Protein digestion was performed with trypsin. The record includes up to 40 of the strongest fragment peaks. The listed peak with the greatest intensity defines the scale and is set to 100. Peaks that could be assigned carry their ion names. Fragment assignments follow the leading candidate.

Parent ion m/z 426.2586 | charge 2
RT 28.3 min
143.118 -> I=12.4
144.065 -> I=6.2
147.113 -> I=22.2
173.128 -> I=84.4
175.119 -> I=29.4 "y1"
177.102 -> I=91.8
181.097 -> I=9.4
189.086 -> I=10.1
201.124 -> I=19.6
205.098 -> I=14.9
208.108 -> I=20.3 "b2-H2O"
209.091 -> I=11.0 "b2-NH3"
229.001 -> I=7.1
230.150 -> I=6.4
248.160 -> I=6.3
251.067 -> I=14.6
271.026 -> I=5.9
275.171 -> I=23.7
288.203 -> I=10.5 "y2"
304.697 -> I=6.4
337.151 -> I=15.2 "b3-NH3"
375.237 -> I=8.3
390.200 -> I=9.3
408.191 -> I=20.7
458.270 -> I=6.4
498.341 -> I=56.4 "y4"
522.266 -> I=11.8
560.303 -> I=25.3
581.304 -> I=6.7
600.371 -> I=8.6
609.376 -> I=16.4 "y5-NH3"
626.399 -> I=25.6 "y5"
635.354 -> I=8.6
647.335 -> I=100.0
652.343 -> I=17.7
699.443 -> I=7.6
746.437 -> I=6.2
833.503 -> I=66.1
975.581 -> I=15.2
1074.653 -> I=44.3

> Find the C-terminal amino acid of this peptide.
R, arginine.

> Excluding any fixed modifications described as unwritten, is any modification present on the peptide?
None to report.

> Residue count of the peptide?
The peptide is 7 residues long.

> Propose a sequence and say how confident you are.
QPQPLLR - 98%

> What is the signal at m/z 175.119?
m/z 175.119 is identified as y1, representing the last residue (R), charge 1+.

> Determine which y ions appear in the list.
y1, y2, y4 and y5.

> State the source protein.
Tensin-3 (TNS3, Q68CZ2), residues 562 to 568.